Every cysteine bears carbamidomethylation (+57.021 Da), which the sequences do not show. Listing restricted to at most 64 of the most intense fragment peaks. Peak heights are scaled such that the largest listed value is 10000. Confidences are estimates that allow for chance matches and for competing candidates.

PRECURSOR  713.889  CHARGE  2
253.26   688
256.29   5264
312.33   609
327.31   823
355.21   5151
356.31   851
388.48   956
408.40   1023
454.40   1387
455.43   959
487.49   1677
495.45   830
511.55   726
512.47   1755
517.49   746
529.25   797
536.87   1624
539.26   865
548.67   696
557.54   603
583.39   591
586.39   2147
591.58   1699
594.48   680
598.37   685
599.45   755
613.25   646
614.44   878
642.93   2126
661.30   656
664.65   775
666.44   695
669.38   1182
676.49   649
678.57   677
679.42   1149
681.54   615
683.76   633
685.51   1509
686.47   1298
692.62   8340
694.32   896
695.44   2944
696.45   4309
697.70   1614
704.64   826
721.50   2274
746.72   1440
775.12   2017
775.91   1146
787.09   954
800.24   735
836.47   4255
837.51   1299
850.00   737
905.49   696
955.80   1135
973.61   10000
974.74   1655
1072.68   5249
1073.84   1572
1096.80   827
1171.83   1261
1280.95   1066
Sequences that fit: {"[+43.0058]-VLVVHDGFEGLAK": "85%"}
Monoisotopic mass: 1425.7616 Da
Cleavages seen: 9 of 12
Source protein: ATP-dependent 6-phosphofructokinase, muscle type (Pfkm, P47857)
Protein positions: 433-445
Observed mass: 1425.763 Da
Marked peaks:
mz,ion
973.61,y9
256.29,b2
1072.68,y10
355.21,b3
836.47,y8
721.50,y7
586.39,y11++
642.93,y12++
591.58,b5
487.49,y9++
974.74,y9 13C
536.87,y10++
1073.84,y10 13C
454.40,b4
837.51,y8 13C
1171.83,y11
388.48,y4
356.31,b3 13C
1096.80,b10
327.31,a3
517.49,y5
678.57,a6

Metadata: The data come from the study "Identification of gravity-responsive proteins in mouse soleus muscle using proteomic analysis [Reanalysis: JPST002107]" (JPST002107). The sample was obtained from Mus musculus. Experimental condition: strain: C57BL/6J; material: soleus muscle; treatment: spaceflight. Peptides were generated by digestion with trypsin. These spectra were measured on LTQ Orbitrap Elite. MS2 resolution: low (0.5 m/z tolerance).